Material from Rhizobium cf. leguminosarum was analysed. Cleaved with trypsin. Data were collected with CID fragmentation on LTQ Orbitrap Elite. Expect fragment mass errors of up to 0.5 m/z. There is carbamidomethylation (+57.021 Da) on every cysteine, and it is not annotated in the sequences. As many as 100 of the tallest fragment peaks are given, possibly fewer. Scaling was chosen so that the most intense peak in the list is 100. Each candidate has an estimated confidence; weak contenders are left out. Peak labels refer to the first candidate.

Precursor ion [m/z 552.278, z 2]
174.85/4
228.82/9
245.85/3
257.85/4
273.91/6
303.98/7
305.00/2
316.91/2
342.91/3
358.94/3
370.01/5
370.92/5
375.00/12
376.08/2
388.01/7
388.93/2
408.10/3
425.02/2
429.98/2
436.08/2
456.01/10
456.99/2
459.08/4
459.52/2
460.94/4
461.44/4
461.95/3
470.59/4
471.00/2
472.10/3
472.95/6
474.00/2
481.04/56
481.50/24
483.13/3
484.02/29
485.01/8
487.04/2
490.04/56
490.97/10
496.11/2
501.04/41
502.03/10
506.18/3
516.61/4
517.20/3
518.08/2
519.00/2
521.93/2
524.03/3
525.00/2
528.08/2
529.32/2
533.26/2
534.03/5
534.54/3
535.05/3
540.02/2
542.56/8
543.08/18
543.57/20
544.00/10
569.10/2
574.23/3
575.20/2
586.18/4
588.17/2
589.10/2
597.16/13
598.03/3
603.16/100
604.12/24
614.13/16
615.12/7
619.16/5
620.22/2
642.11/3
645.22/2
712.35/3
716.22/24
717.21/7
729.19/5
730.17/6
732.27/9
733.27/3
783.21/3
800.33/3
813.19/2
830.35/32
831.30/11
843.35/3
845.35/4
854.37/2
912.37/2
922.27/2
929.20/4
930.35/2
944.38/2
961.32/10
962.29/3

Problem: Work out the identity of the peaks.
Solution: b3 273.91; y2 303.98; b4-H2O 370.01; b4-NH3 370.92; y3 375.00; y3+i 376.08; b4 388.01; b4+i 388.93; y8^2 481.04; b5-H2O 483.13; b5-NH3 484.02; b5-NH3+i 485.01; y4 490.04; y4+i 490.97; b5 501.04; b5+i 502.03; precursor-H2O^2 543.08; b6-NH3 597.16; b6-NH3+i 598.03; y5 603.16; y5+i 604.12; b6 614.13; b6+i 615.12; y6 716.22; y6+i 717.21; b7 729.19; b8-NH3 783.21; b8 800.33; y7 830.35; y7+i 831.30; b9 929.20; b9+i 930.35; y8 961.32; y8+i 962.29

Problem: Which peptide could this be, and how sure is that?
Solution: AAMNLIDAER - 0.99

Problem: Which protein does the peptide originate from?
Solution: Carbohydrate kinase (A4A59_32515, A0A154IAR5, Rhizobium leguminosarum), residues 33 to 42; it is shared, with other genes numbering 19.

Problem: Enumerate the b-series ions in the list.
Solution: b3, b4, b5, b6, b7, b8 and b9.

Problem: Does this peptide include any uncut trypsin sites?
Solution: It has none.

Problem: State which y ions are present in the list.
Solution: y2, y3, y4, y5, y6, y7 and y8.